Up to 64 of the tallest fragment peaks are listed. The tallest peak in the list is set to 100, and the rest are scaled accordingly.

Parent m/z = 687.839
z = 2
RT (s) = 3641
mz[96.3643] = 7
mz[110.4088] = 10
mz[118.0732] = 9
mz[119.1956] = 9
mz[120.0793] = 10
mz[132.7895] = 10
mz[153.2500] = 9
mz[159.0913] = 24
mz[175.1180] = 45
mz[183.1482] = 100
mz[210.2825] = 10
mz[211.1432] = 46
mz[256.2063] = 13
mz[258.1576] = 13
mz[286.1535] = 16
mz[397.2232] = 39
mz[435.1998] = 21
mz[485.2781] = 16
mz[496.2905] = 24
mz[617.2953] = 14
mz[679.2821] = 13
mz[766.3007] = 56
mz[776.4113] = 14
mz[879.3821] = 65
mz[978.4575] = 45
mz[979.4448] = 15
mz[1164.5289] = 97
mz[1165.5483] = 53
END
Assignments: y1 +R (175.1180) | y3 +ME (435.1998) | y6 +SED (766.3007) | y7 +I (879.3821) | y8 +V (978.4575) | y9 +W (1164.5289) | b2 +PI (211.1432) | b3 +W (397.2232) | b4 +V (496.2905) | y2-18 (286.1535) | a2 (183.1482) | imm(W) (159.0913)
Likeliest peptide: PIWVISEDMER, near certain, 99%
Mods: none
Molecular formula: C61H95N15O19S
Intensity explained: 72%
Cleavages seen: 6 of 10
Residues whose order the peaks leave open: P1-I2, S6-D8, M9-E10

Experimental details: The sample was sourced from Arabidopsis thaliana. Sample details: material: seedlings; time: 1 week old; genotype: wild type; treatment: GFP-Trap pull-down; extract: GFP-Trap immunoprecipitate, on-bead digest. Protein digestion was performed with trypsin. Fragmentation was carried out by HCD, with Orbitrap Eclipse as the instrument.